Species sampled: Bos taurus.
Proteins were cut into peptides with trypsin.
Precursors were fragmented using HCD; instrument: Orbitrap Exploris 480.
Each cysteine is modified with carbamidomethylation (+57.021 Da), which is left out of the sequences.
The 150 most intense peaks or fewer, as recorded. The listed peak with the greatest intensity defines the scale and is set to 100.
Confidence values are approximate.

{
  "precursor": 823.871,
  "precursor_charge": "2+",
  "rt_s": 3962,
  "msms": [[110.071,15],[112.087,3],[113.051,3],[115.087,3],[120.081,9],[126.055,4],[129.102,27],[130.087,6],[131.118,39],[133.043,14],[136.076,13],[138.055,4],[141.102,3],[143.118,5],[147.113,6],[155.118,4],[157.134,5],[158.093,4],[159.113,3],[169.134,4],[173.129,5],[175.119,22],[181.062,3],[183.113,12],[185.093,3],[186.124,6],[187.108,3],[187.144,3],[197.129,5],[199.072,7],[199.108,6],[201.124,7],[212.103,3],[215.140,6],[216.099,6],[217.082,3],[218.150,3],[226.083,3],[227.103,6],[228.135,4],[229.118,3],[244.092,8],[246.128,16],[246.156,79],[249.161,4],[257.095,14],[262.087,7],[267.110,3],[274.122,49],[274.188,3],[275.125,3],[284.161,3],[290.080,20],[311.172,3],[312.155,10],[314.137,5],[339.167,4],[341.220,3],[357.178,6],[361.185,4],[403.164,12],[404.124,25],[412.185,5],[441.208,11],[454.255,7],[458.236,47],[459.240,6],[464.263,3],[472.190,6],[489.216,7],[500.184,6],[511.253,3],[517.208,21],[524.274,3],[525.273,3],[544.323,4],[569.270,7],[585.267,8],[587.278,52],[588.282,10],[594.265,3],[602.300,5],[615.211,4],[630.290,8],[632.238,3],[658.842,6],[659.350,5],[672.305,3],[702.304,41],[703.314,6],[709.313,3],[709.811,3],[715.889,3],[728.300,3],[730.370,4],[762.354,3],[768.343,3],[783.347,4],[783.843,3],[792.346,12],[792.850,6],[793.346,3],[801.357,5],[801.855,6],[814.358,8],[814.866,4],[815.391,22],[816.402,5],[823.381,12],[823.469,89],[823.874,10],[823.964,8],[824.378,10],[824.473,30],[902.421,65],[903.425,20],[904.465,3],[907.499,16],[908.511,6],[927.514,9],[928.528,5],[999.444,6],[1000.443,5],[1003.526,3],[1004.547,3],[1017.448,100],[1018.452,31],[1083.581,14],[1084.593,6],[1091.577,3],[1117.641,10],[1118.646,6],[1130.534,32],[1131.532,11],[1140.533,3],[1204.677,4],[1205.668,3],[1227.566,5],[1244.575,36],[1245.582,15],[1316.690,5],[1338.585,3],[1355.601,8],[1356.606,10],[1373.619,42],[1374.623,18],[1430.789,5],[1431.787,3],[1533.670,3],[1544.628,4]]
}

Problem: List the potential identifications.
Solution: LCENLDSLDEPDAR
Match confidence: 99%

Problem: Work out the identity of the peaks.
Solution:
175.119 → y1
246.156 → y2
361.185 → y3
458.236 → y4
587.278 → y5
702.304 → y6
815.391 → y7
902.421 → y8
1017.448 → y9
1130.534 → y10
1244.575 → y11
1373.619 → y12
274.122 → b2
403.164 → b3
517.208 → b4
630.290 → b5
158.093 → y1-17
441.208 → y4-17
569.270 → y5-18
999.444 → y9-18
1355.601 → y12-18
500.184 → b4-17
246.128 → a2
489.216 → a4
602.300 → a5
823.874 → precursor(2+)
173.129 → internal SL-28
183.113 → internal SL-18
199.108 → internal EP-28
201.124 → internal SL
216.099 → internal EN-28
226.083 → internal EN-18
227.103 → internal EP
228.135 → internal NL
229.118 → internal LD
244.092 → internal EN
262.087 → internal CE-28
290.080 → internal CE
339.167 → internal ENL-18
357.178 → internal ENL
404.124 → internal CEN
112.087 → immonium R-17
133.043 → immonium C(cam)
275.125 → b2 isotope
459.240 → y4 isotope
588.282 → y5 isotope
703.314 → y6 isotope
824.378 → precursor(2+) isotope
903.425 → y8 isotope
1000.443 → y9-18 isotope
1018.452 → y9 isotope
1131.532 → y10 isotope
1245.582 → y11 isotope
1356.606 → y12-18 isotope
1374.623 → y12 isotope

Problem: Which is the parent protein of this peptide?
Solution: AP-1 complex subunit beta-1 (AP2B1, Q08DS7), residues 432 to 445.

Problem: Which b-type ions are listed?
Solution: b2, b3, b4 and b5.

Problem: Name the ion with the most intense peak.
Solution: The ion y9 gives the peak at m/z 1017.448; it corresponds to the last 9 residues (DSLDEPDAR), charge 1+.